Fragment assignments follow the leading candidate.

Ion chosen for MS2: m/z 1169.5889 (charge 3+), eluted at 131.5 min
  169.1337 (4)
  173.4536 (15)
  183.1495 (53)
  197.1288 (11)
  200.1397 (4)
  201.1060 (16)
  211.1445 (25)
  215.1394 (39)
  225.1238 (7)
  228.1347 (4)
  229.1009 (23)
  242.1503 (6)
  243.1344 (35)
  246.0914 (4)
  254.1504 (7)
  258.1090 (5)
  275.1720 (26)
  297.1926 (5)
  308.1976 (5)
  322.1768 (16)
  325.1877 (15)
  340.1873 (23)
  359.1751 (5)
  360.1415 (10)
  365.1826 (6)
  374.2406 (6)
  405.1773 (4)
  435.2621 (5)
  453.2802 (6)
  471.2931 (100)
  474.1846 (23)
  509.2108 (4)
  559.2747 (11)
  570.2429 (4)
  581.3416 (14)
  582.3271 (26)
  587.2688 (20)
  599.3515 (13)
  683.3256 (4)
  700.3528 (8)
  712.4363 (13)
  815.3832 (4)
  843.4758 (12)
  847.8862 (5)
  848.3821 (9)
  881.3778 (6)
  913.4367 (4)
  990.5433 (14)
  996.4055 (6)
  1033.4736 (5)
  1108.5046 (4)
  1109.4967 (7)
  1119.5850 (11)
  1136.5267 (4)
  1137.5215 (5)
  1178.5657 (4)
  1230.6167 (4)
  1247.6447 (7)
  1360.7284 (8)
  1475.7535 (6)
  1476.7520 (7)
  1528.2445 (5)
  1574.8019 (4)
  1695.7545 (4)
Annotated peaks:
275.17 y3 +GAK
374.24 y4 +V
471.29 y5 +P
599.35 y6 +Q
712.44 y7 +I
843.48 y8 +M
990.54 y9 +F
1119.59 y10 +E
1247.64 y11 +Q
1360.73 y12 +L
1475.75 y13 +D
243.13 b2 +EL
340.19 b3 +P
200.14 y2-H2O
582.33 y6-NH3
1230.62 y11-NH3
225.12 b2-H2O
322.18 b3-H2O
435.26 b4-H2O
215.14 a2
169.13 int(PV-CO)
183.15 int(LP-CO)
197.13 int(PV)
201.11 int(PM-CO)
211.14 int(LP)
228.13 int(NI)
229.10 int(PM)
242.15 int(LQ)
246.09 int(MN)
254.15 int(PVG)
258.11 int(QE)
308.20 int(PLP)
325.19 int(QPV)
359.18 int(MNI)
360.14 int(PMM)
405.18 int(QEF)
474.18 int(PMMN)
587.27 int(PMMNI)
700.35 int(PMMNIL)
1476.75 y13 iso1
Possible sequences: {"ELPLPMMNILNGGAHADSAVDLQEFMIQPVGAK": "90%"}
Mods: none; Theoretical neutral mass: 3505.7408 Da; Error: +1.2 ppm; Bonds covered: 13 of 32; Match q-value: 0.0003; Protein: Enolase (eno, Q8RI55); Position in protein: 141-173; Protein's organism: Fusobacterium nucleatum; Precursor neutral mass: 3505.745 Da; Stretches of unproven order: E1-L2, L4-V20, G31-K33

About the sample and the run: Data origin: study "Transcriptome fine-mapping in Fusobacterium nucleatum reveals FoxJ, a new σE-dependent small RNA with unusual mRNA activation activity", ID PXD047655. The sample analysed here came from Fusobacterium nucleatum subsp. nucleatum ATCC 23726. Conditions of this sample: strain: ATCC 23726; material: cells; genome: NZ_CP028109.1. The digesting enzyme was trypsin. Which instrument and fragmentation? Orbitrap Fusion and HCD.